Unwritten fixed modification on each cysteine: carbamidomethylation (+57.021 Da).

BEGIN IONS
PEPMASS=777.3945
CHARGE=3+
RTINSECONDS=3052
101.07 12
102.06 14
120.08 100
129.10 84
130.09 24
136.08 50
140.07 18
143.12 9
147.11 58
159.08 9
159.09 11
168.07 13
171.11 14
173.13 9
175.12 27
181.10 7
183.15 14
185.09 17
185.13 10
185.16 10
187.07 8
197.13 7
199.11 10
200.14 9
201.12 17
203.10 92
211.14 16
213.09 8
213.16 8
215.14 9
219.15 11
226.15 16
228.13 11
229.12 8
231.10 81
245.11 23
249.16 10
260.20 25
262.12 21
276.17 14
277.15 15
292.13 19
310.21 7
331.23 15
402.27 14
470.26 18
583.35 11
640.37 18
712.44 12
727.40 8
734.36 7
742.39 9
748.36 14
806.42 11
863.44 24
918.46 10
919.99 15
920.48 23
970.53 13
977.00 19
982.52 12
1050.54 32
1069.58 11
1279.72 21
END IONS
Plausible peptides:
1) TEFNLNQYYQ[+0.9840]RDELLAAIK	80%
2) TEFNLNQ[+0.9840]YYQRDELLAAIK	10%
These differ only in where the modification sits.
Organism: Homo sapiens
Peak identities (top candidate):
ion	m/z
immonium Q	101.07
immonium E	102.06
immonium F	120.08
y1-H2O	129.10
y1-NH3	130.09
immonium Y	136.08
y1	147.11
int LA	185.13
int NL-CO	200.14
a2	203.10
b2-H2O	213.09
int NL	228.13
b2	231.10
y2	260.20
int FN	262.12
int QY	292.13
y3	331.23
y4	402.27
y12 2+	742.39
y13 2+	806.42
y14 2+	863.44
y15 2+	919.99
y15 2+ isotope	920.48
y16 2+	977.00
y17 2+	1050.54

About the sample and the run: The sample is from Homo sapiens. Sample details: material: dental calculus; extract: EDTA demineralization, FASP tryptic digest. Protease used: trypsin. Instrument used: Q Exactive HF.